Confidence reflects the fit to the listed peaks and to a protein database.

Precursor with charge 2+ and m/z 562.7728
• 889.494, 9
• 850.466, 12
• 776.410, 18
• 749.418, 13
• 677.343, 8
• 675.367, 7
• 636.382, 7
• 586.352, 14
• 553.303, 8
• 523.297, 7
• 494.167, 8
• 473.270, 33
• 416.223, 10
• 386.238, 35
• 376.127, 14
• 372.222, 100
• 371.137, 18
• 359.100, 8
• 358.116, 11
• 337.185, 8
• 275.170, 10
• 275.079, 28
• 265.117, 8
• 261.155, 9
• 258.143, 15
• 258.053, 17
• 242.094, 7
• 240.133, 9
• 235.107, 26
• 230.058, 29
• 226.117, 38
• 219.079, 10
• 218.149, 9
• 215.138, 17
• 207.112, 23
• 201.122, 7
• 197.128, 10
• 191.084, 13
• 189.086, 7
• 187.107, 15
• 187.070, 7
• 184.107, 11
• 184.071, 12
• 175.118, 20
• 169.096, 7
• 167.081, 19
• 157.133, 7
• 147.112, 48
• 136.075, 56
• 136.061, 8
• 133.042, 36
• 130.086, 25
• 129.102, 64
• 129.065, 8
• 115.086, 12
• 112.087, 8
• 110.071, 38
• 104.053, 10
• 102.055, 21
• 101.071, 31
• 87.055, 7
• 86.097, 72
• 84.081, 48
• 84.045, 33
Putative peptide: C[Carbamidomethyl]NTYITPQK (0.99)
Modifications: carbamidomethylation on C1
Monoisotopic mass: 1123.5332 Da
Precursor mass error: -1.9 ppm
Share of listed intensity explained: 61%
Cleavages seen: 7 of 8
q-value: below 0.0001
Organism: Sparus aurata
Identified fragments:
mz,ion
147.11,y1+
275.17,y2+
372.22,y3+
473.27,y4+
586.35,y5+
749.42,y6+
850.47,y7+
275.08,b2+
376.13,b3+
129.10,y1-H2O+
130.09,y1-NH3+
258.14,y2-NH3+
258.05,b2-NH3+
358.12,b3-H2O+
359.10,b3-NH3+
133.04,a1+
197.13,int(IT-H2O)
215.14,int(IT)
226.12,int(PQ)
265.12,int(TY)
84.05,imm Q-NH3
84.08,imm K-NH3
86.10,imm L/I
87.06,imm N
101.07,imm Q
136.08,imm Y

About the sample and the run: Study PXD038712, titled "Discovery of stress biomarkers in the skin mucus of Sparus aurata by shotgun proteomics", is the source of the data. The sample was obtained from Sparus aurata. The sample: material: skin mucus; treatment: hypoxia. Digest: trypsin. Data were collected on Q Exactive.